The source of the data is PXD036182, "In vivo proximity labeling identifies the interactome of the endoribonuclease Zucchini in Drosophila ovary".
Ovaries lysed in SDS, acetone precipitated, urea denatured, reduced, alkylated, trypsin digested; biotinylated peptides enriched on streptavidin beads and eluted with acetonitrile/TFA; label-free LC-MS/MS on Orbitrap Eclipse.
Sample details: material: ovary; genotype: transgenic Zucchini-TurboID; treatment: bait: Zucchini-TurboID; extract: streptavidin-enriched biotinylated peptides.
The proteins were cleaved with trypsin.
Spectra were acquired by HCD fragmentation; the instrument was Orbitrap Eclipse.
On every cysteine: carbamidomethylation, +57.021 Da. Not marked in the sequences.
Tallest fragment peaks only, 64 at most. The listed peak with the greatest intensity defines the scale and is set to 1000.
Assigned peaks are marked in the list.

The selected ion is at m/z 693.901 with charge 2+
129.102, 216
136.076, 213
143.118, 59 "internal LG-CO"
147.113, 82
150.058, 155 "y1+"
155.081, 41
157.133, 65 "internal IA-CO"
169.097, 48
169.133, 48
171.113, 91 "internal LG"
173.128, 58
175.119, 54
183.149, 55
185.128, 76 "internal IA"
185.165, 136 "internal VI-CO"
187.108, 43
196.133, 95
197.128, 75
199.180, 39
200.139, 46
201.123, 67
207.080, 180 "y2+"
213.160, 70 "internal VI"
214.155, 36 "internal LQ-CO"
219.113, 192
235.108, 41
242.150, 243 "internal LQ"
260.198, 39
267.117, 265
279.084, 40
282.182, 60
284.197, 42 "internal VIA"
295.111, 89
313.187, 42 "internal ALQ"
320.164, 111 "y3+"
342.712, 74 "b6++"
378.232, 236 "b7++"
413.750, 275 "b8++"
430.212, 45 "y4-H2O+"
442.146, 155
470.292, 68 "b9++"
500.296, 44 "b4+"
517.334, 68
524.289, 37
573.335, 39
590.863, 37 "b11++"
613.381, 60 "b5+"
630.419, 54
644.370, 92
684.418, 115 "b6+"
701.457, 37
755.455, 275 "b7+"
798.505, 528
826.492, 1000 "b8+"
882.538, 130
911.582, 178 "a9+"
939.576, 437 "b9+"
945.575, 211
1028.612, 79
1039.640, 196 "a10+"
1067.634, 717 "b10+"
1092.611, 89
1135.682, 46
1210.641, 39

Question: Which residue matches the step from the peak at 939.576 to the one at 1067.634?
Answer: The gap is 128.058, which matches glutamine (Q), residue mass 128.059.

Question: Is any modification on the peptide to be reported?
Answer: No reportable modification.

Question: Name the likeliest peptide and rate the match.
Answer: RPFVIAAALQLGM 99%

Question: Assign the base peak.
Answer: The signal at m/z 826.492 corresponds to b8+, namely the first 8 residues (RPFVIAAA), charge 1+.

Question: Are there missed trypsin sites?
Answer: It has none.

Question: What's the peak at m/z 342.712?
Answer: The peak at m/z 342.712 is assigned to b6++, which represents the first 6 residues (RPFVIA), charge 2+.

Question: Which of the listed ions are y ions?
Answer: y1, y2 and y3.